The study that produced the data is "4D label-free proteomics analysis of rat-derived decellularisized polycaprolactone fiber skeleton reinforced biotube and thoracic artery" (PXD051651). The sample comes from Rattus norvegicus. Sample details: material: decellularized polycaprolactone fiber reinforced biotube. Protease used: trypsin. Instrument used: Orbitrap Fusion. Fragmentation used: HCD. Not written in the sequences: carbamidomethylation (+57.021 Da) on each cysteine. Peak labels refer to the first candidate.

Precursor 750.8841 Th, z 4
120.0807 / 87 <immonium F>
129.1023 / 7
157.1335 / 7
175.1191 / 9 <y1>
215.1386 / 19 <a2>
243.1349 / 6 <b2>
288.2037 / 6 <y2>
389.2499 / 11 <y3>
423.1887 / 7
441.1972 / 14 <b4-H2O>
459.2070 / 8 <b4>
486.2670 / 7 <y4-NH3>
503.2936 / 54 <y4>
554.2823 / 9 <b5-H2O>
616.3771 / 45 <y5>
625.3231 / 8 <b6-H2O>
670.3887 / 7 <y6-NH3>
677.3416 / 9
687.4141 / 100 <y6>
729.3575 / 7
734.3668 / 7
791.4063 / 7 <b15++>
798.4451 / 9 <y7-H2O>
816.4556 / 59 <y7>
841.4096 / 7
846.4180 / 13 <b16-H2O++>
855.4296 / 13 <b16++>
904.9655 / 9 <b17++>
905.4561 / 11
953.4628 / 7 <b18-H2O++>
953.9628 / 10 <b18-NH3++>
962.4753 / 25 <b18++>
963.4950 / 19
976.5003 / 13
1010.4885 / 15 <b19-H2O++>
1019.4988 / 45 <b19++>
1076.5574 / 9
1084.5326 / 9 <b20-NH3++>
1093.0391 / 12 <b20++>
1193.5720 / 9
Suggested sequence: ELDTIASKPAGDHVFQVDNFEALNTIR
Confidence: 99%
Chemical formula: C132H206N36O44; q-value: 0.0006; Order not shown by the fragments: E1-L2, D3-T4, I5-F15